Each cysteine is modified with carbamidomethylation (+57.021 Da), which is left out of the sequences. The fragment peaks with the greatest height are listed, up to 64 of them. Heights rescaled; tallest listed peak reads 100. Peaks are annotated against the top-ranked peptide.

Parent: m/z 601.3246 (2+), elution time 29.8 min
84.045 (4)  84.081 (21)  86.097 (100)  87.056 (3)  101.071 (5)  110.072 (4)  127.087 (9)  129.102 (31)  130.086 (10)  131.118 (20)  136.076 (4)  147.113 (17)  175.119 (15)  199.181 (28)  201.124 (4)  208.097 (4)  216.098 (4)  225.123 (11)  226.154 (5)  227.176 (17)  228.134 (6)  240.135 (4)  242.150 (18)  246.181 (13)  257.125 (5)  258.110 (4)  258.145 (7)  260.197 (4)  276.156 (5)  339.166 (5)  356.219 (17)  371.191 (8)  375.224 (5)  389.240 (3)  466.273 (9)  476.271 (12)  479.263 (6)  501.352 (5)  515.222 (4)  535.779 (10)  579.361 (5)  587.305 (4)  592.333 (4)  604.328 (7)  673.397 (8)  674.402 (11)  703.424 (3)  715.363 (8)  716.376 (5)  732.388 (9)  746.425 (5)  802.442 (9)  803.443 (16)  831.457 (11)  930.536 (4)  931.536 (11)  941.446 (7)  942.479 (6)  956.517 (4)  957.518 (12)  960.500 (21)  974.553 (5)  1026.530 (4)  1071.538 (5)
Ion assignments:
  147.113 y(1)
  276.156 y(2)
  389.240 y(3)
  476.271 y(4)
  604.328 y(5)
  732.388 y(6)
  831.457 y(7)
  960.500 y(8)
  242.150 b(2)
  371.191 b(3)
  129.102 y(1)-H2O
  130.086 y(1)-NH3
  258.145 y(2)-H2O
  587.305 y(5)-NH3
  715.363 y(6)-NH3
  942.479 y(8)-H2O
  1071.538 y(9)-NH3
  535.779 y(9)-H2O++
  225.123 b(2)-NH3
  201.124 SI internal
  216.098 QS internal
  228.134 VQ internal
  257.125 QQ internal
  258.110 QE internal
  84.045 imm E-H2O
  84.081 imm K-NH3
  86.097 imm L/I
  101.071 imm Q
Candidate peptides:
1. IQEVQQSIEK (confidence 99%)
Mods: none | Monoisotopic mass: 1200.6350 Da | Error: -0.3 ppm | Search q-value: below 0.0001 | Species: Dreissena polymorpha | Measured neutral mass: 1200.635 Da

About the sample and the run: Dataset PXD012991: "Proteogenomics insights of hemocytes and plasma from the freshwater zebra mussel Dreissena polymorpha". The origin of the sample is Dreissena polymorpha. Digestion was done with trypsin. The mass spectrometer was Q Exactive.